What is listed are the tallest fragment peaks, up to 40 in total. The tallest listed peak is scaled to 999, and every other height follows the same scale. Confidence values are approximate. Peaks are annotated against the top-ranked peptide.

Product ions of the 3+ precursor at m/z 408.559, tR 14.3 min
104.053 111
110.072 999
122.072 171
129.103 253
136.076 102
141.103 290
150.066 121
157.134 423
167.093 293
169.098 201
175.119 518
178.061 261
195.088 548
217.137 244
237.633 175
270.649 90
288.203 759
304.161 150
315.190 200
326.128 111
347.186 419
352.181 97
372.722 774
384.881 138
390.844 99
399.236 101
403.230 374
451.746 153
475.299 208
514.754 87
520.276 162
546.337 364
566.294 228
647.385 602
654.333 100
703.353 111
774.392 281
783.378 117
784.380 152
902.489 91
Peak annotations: 110.072: imm(H), 136.076: imm(Y), 175.119: y1, 288.203: y2, 403.230: y3, 451.746: y7^2, 566.294: y4, 774.392: y6, 902.489: y7
Proposed sequence: LHAKHAYDLR
Certainty: 80%
Could also be: LHAKAHYDLR, 10%; LAHKHAYDLR, 10%
Observed mass: 1222.655 Da

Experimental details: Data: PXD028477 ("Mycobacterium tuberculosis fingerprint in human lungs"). Species listed for the study: Homo sapiens and Mycobacterium tuberculosis H37Rv. Digestion: trypsin. Mass spectrometer: Q Exactive HF-X.